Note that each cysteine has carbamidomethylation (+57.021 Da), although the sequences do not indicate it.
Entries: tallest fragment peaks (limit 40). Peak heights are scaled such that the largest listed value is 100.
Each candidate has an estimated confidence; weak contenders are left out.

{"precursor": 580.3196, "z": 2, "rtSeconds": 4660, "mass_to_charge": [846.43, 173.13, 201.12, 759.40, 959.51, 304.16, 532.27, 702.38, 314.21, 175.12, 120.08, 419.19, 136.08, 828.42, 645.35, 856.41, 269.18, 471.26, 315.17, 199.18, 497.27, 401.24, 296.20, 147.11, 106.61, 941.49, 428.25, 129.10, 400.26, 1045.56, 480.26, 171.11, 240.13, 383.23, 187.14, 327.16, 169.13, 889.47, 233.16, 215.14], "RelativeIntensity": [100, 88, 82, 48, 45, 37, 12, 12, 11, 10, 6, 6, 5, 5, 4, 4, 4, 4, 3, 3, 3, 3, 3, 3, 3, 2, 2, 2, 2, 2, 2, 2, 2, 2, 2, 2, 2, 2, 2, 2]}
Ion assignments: y1 +R 175.12, y2 +E 304.16, y3 +D 419.19, y4 +L 532.27, y5 +I 645.35, y6 +G 702.38, y7 +G 759.40, y8 +S 846.43, y9 +L 959.51, y9^2 480.26, b2 +SL 201.12, b3 +L 314.21, b4 +S 401.24, y8-18 828.42, y9-18^2 471.26, b3-18 296.20, b4-18 383.23, b6-18 497.27, a2 173.13, int(GI) 171.11, int(LSGG) 315.17
Proposed peptides:
#1 SLLSGGILDER	0.99
Formula: C49H86N14O18
Error: +0.2 ppm
Matched intensity: 90%
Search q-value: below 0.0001

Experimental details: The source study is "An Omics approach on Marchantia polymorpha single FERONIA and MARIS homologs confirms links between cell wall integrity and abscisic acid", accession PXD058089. Source species: Marchantia polymorpha. Sample conditions: run type: fraction series; material: thallus with rhizoids; pooled conditions: Tak-1, Tak-2, Mpfer-1, Mpmri-1; extract: strong cation exchange fractionation; fraction: SCX fraction 8. Protein digestion was performed with trypsin. The instrument was Q Exactive Plus, and the fragmentation method was HCD.